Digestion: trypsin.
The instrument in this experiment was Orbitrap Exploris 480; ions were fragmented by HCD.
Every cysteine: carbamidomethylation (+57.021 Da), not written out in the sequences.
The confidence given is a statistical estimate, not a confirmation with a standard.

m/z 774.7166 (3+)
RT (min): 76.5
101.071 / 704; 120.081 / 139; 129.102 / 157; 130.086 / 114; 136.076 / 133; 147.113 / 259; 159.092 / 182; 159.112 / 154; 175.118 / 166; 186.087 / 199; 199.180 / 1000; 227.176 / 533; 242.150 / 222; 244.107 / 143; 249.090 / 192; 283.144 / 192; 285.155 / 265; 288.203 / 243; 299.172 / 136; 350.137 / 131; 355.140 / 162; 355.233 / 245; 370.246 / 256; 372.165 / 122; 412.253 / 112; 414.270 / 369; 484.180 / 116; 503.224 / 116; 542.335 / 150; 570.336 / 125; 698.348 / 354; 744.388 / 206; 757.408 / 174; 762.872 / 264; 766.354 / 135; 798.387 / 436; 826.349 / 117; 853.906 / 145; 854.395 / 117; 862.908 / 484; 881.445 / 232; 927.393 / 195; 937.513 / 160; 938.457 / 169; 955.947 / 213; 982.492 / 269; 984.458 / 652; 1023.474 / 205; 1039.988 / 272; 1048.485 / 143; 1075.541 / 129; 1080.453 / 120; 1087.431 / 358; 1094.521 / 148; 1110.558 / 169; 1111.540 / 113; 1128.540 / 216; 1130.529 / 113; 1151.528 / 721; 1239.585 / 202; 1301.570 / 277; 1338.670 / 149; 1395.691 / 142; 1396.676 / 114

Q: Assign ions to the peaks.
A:
- 101.071: Imm-Q
- 129.102: y(1)-H2O
- 130.086: y(1)-NH3
- 147.113: y(1)
- 159.092: Imm-W
- 159.112: y(3)++
- 186.087: internal-QG
- 199.180: a(2)
- 227.176: b(2)
- 242.150: internal-LQ
- 244.107: internal-GW
- 299.172: internal-LQG
- 355.233: b(3)
- 372.165: internal-QGW
- 412.253: b(4)
- 414.270: y(4)
- 542.335: y(5)
- 698.348: y(13)++
- 744.388: y(7)
- 762.872: y(14)++
- 798.387: y(15)++
- 853.906: y(16)-H2O++
- 854.395: y(16)-NH3++
- 862.908: y(16)++
- 881.445: y(8)
- 955.947: y(17)++
- 982.492: y(9)
- 984.458: y(18)++
- 1039.988: y(19)-NH3++
- 1048.485: y(19)++
- 1110.558: y(10)
- 1338.670: y(12)
- 1395.691: y(13)

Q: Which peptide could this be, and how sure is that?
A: LLQGWEAEGDIQTHSDQPAVK
Confidence: 99%
Competing matches: -

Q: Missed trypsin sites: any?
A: There are none.

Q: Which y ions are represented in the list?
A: y1, y3, y4, y5, y7, y8, y9, y10, y12, y13, y14, y15, y16, y17, y18 and y19.

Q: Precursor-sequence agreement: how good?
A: theoretical_mz=774.7169; error=-0.4 ppm.

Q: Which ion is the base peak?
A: The peak at m/z 199.180 comes from a(2), that is, the first 2 residues (LL), charge 1+, minus CO.